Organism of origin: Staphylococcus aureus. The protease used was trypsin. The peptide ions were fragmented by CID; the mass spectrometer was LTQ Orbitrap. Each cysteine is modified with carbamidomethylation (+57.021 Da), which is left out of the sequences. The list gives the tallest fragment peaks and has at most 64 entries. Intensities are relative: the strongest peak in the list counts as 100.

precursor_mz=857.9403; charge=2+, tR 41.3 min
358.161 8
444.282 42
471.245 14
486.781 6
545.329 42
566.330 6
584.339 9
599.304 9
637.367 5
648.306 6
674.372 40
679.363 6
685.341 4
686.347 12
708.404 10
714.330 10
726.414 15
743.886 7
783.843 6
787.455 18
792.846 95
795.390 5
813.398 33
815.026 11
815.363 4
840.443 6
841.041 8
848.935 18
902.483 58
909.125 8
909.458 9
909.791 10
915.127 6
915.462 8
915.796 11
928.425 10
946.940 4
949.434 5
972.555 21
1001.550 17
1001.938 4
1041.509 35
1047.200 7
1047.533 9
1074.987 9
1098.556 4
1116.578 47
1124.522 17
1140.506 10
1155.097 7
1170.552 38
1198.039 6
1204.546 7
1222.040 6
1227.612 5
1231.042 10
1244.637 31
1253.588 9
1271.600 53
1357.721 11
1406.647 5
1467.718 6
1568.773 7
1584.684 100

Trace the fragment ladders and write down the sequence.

Precursor record: m/z 857.9403 | charge 2+ | neutral mass 1713.866 Da.

y ions: C-terminus first, starting mass water plus a proton (19.018):
y(n) 444.282: +425.264 = an unassigned stretch
y(n) 545.329: +101.047 = T
y(n) 674.372: +129.043 = E
y(n) 787.455: +113.083 = L/I
y(n) 902.483: +115.028 = D
y(n) 1001.550: +99.067 = V
y(n) 1116.578: +115.028 = D
y(n) 1244.637: +128.059 = Q
y(n) 1357.721: +113.084 = L/I
Step from the final y ion to the whole peptide (MH+): 357.15 = an unassigned stretch

b ladder (N-terminus first), start = proton (1.007):
b(n) 358.161: +357.154 = an unassigned stretch
b(n) 471.245: +113.084 = L/I
b(n) 599.304: +128.059 = Q
b(n) 714.330: +115.026 = D
b(n) 813.398: +99.068 = V
b(n) 928.425: +115.027 = D
b(n) 1041.509: +113.084 = L/I
b(n) 1170.552: +129.043 = E
b(n) 1271.600: +101.048 = T
b(n) 1467.718: +196.118 = a gap, perhaps P + V
b(n) 1568.773: +101.055 = T
From the final b ion to the full peptide (MH+, water subtracted): 128.09 = K

Result: [357.154 Da]LQDVDLET[196.118 Da]TK, incomplete where a mass is shown. Mass does not tell L from I, so L stands for either.

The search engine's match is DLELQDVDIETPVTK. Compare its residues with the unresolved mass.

DLE accounts for the 357.154 gap (calc. 357.154).
PV accounts for the 196.118 gap (calc. 196.121).
Whole peptide: calculated 1713.867 Da, measured 1713.866.

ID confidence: firm, 99%
Explained peaks: [(444.282, "y4"), (545.329, "y5"), (674.372, "y6"), (787.455, "y7"), (902.483, "y8"), (1001.550, "y9"), (1116.578, "y10"), (1244.637, "y11"), (1357.721, "y12"), (679.363, "y12^2"), (743.886, "y13^2"), (358.161, "b3"), (471.245, "b4"), (599.304, "b5"), (714.330, "b6"), (813.398, "b7"), (928.425, "b8"), (1041.509, "b9"), (1170.552, "b10"), (1271.600, "b11"), (1467.718, "b13"), (1568.773, "b14"), (1227.612, "y11-17"), (795.390, "b7-18"), (1253.588, "b11-18"), (848.935, "precursor-18^2")]